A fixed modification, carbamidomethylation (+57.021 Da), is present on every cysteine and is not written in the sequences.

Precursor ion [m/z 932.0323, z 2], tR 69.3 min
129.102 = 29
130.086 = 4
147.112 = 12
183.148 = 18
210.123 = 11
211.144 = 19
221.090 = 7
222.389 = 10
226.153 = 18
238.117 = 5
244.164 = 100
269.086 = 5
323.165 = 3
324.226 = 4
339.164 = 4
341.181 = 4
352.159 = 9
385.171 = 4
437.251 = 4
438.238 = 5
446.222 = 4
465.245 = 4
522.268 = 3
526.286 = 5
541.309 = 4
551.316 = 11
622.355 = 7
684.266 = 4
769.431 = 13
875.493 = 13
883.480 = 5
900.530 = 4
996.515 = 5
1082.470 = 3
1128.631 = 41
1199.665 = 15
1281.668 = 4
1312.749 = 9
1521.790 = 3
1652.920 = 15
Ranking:
- LPPGSVIAPMPPIIHAPR | high, 90%
Modifications: none
Chemical formula: C87H143N23O20S
Calculated mass: 1862.0600 Da
Error: -5.4 ppm
Share of listed intensity explained: 38%
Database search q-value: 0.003
Matched peaks:
129.102 = 29 = n/a
130.086 = 4 = n/a
147.112 = 12 = n/a
183.148 = 18 = a2
210.123 = 11 = n/a
211.144 = 19 = b2
221.090 = 7 = n/a
222.389 = 10 = n/a
226.153 = 18 = n/a
238.117 = 5 = n/a
244.164 = 100 = n/a
269.086 = 5 = n/a
323.165 = 3 = n/a
324.226 = 4 = internal-PII
339.164 = 4 = internal-PPGS
341.181 = 4 = internal-PGSV
352.159 = 9 = n/a
385.171 = 4 = n/a
437.251 = 4 = n/a
438.238 = 5 = n/a
446.222 = 4 = n/a
465.245 = 4 = n/a
522.268 = 3 = n/a
526.286 = 5 = n/a
541.309 = 4 = n/a
551.316 = 11 = b6
622.355 = 7 = n/a
684.266 = 4 = n/a
769.431 = 13 = y15-H2O^2
875.493 = 13 = y17^2
883.480 = 5 = n/a
900.530 = 4 = y8
996.515 = 5 = n/a
1082.470 = 3 = n/a
1128.631 = 41 = y10
1199.665 = 15 = y11
1281.668 = 4 = n/a
1312.749 = 9 = y12
1521.790 = 3 = n/a
1652.920 = 15 = y16

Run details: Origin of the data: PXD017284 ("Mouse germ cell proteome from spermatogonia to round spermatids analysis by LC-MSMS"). The sample under study is from Mus musculus. Sample details: material: male germ cells; fraction: fraction 5. Digestion enzyme: trypsin. The instrument in this experiment was Q Exactive HF; ions were fragmented by HCD.